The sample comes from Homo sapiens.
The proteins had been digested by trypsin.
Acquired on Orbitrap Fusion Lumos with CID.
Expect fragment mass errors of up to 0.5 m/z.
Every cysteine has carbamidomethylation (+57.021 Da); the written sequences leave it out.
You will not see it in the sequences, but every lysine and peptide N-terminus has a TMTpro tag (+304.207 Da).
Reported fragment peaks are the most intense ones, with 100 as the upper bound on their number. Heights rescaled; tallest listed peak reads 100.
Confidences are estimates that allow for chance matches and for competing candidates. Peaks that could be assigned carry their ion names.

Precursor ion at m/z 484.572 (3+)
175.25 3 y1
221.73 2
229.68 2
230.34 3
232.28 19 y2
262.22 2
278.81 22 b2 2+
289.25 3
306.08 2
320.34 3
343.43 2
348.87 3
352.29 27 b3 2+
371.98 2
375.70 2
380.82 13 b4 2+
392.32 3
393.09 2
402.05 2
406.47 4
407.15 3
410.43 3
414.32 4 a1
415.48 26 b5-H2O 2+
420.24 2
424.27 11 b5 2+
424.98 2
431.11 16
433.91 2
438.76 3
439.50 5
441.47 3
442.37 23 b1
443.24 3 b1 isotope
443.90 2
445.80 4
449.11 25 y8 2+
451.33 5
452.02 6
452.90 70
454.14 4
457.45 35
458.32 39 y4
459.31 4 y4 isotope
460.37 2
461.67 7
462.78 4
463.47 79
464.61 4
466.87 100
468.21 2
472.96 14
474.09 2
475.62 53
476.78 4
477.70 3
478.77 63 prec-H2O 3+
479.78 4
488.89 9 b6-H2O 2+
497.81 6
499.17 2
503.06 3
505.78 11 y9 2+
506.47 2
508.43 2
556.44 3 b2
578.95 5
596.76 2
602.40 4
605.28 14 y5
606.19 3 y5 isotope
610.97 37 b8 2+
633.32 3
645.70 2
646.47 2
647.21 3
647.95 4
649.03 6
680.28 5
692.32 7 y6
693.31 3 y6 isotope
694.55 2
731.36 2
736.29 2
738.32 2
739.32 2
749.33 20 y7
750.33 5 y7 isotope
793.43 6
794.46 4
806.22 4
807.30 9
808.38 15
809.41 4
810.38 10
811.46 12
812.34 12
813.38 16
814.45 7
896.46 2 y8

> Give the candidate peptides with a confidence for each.
HNM(+15.99)GSFPEGR
ID confidence: 0.99
Other contenders: none in contention

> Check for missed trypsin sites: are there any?
No missed sites.

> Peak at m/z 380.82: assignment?
The signal at m/z 380.82 is annotated b4 2+: the first 4 residues (HNMG), charge 2+.